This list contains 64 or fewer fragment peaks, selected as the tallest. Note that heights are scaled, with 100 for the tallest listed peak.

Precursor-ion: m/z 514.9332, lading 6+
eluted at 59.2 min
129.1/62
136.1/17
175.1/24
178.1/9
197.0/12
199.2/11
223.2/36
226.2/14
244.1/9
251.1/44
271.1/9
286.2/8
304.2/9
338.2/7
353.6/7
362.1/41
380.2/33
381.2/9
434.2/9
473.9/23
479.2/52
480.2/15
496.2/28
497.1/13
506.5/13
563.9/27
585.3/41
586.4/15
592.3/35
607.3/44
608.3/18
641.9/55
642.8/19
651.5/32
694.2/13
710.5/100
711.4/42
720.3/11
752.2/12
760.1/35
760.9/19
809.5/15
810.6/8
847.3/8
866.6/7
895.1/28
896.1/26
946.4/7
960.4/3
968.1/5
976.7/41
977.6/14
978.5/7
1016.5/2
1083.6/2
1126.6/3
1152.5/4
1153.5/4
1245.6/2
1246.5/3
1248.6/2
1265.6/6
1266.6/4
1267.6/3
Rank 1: HIEVQILGDKYGNVVHLYERDCSIQR
How sure: 0.99
Modifications: none; Share of listed intensity explained: 60%; Cleavages seen: 15 of 25; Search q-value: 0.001; Source protein: Pyruvate carboxylase (LOC108715122, A0A1L8GCZ4); Residues: 244-269; Organism: Xenopus laevis; Precursor neutral mass: 3083.556 Da
Fragment ions:
y1: 175.1
y9++: 585.3
y10++: 641.9
y11++: 710.5
y12++: 760.1
y13++: 809.5
y14++: 866.6
y15++: 895.1
y16++: 976.7
y16+++: 651.5
y19++: 1126.6
b2: 251.1
b3: 380.2
b4: 479.2
b5: 607.3
b5++: 304.2
b6: 720.3
y2-NH3: 286.2
y9-NH3: 1152.5
y10-NH3: 1265.6
b3-H2O: 362.1
a2: 223.2
y17+++ or b18+++: 694.2
imm Y: 136.1
b3 isotope: 381.2
b4 isotope: 480.2
b5 isotope: 608.3
y10-NH3 isotope: 1266.6

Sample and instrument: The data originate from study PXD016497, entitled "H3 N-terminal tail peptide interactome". organism=Xenopus laevis. The sample: material: egg extract; extract: biotinylated H3.3 N-terminal tail peptide pull-down, streptavidin beads. The protease used was trypsin. The instrument in this experiment was Orbitrap Fusion; ions were fragmented by HCD. MS2 resolution: low (0.5 m/z tolerance).